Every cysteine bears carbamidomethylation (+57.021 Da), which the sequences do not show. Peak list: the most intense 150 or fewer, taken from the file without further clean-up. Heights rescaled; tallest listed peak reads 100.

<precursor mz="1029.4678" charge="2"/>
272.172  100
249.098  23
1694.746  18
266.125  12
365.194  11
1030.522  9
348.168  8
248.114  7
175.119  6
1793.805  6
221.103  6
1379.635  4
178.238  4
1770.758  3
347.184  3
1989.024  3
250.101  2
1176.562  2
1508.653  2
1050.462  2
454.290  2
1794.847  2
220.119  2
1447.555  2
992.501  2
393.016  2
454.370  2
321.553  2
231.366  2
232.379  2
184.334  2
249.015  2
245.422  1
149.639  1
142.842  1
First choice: QHVWESDANAFSVAEDPR (prob. 90%)
Precursor mass error: -1.4 ppm
Matched intensity: 68%
Cleavages seen: 5 of 17
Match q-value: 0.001
Source protein: Endoplasmin (LOC113506484, A0A7E5WWA9)
Residues: 225-242
Measured neutral mass: 2056.921 Da
Residues the ladder does not order: Q1-H2, W4-D7, A8-D16
What each peak is:
175.12	y1
272.17	y2
1176.56	y11
266.13	b2
365.19	b3
248.11	b2-H2O
249.10	b2-NH3
347.18	b3-H2O
348.17	b3-NH3
250.10	b2-NH3+i

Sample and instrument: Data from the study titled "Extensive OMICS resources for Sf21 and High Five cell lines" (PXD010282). The study covers Spodoptera frugiperda and Trichoplusia ni. Conditions of this sample: strain: High Five; material: cells; extract: tryptic peptides, high pH reversed-phase prefractionated; method: MaxQuant Andromeda peak list, HCD FTMS. Protein digestion was performed with trypsin. Processing: isotope clusters collapsed and converted to charge 1; other peaks left as measured.